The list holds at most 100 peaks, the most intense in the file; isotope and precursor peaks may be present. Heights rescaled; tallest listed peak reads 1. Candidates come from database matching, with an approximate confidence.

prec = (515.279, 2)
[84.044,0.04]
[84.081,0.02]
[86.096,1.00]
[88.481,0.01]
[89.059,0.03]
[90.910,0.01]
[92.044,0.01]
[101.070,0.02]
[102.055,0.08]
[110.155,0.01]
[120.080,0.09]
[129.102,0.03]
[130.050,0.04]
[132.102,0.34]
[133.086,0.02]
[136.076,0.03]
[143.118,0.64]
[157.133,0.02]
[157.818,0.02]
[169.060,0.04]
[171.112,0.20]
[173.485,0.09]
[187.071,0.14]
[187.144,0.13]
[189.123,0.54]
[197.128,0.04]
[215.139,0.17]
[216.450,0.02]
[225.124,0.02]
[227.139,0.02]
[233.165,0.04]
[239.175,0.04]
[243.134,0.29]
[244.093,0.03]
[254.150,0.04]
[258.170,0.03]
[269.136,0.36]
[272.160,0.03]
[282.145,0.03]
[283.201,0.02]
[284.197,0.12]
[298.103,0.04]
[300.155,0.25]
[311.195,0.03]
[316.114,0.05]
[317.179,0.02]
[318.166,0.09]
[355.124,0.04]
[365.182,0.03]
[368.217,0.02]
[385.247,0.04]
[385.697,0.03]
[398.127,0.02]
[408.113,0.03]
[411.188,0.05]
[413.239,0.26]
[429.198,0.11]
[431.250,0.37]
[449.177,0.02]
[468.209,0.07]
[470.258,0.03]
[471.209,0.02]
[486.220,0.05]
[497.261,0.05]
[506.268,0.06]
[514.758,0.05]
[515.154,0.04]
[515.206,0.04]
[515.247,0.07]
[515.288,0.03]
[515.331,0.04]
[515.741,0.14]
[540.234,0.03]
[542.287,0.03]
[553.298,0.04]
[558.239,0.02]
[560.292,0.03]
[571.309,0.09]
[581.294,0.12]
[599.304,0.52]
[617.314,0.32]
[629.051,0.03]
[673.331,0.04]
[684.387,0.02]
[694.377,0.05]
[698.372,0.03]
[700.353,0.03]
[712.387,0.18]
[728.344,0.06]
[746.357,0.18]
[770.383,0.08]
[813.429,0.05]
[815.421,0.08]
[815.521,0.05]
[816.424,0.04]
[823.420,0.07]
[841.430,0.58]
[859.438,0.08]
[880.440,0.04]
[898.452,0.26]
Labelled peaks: 132.102 y1 +I, 189.123 y2 +G, 318.166 y3 +E, 431.250 y4 +L, 560.292 y5 +E, 617.314 y6 +G, 746.357 y7 +E, 859.438 y8 +L, 171.112 b2 +GI, 284.197 b3 +L, 413.239 b4 +E, 470.258 b5 +G, 599.304 b6 +E, 712.387 b7 +L, 841.430 b8 +E, 898.452 b9 +G, 300.155 y3-H2O, 542.287 y5-H2O, 728.344 y7-H2O, 581.294 b6-H2O, 694.377 b7-H2O, 823.420 b8-H2O, 880.440 b9-H2O, 143.118 a2, 385.247 a4, 571.309 a6, 684.387 a7, 506.268 precursor-H2O++, 169.060 EG-H2O internal, 187.071 EG internal, 215.139 LE-CO internal, 225.124 LE-H2O internal, 243.134 LE internal, 298.103 EGE-H2O internal, 316.114 EGE internal, 429.198 LEGE internal, 84.044 immonium E-H2O, 86.096 immonium L/I, 102.055 immonium E
Top candidate: GILEGELEGI
Match probability: 0.99
Close rivals: nothing close
Elemental formula: C45H76N10O17 | Monoisotopic mass: 1028.5390 Da | Matched intensity: 73% | Bonds covered: 8 of 9 | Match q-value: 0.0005 | Source protein: 2-amino-3-ketobutyrate coenzyme A ligase, mitochondrial (GCAT, O75600) | Position in protein: 29-38 | Residues the ladder does not order: G1-I2

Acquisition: Species of origin: Homo sapiens. Take into account that no protease digestion was applied to these peptides. Instrument = Orbitrap Fusion.